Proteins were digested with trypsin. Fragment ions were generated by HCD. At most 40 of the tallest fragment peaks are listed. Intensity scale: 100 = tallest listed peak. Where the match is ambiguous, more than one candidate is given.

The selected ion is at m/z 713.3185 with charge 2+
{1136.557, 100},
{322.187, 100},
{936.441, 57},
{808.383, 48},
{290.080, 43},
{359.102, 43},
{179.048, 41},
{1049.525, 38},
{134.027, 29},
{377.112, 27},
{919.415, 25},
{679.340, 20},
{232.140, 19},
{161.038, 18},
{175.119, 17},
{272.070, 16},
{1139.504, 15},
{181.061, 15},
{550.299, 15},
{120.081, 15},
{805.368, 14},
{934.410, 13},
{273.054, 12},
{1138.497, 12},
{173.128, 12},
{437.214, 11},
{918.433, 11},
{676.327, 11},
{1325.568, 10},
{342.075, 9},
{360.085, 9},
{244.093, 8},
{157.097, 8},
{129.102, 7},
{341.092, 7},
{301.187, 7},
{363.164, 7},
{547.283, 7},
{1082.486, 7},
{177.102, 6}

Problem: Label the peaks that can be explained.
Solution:
- 1136.56: y9
- 322.19: y2
- 936.44: y7
- 808.38: y6
- 290.08: b2
- 359.10: b3-H2O
- 1049.53: y8
- 377.11: b3
- 919.42: y7-NH3
- 679.34: y5
- 175.12: y1
- 272.07: b2-H2O
- 550.30: y4
- 120.08: imm(F)
- 273.05: b2-NH3
- 437.21: y3
- 918.43: y7-H2O
- 360.09: b3-NH3

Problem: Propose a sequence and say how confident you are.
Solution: C[+57.0215]Q[+0.9840]SLQEELDFR
Conf.: 99%
Alternatives: nothing close

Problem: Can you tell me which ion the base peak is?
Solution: m/z 1136.557, ion y9, the last 9 residues (SLQEELDFR), charge 1+.

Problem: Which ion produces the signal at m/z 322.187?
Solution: m/z: 322.187 | Ion: y2 | Description: the last 2 residues (FR), charge 1+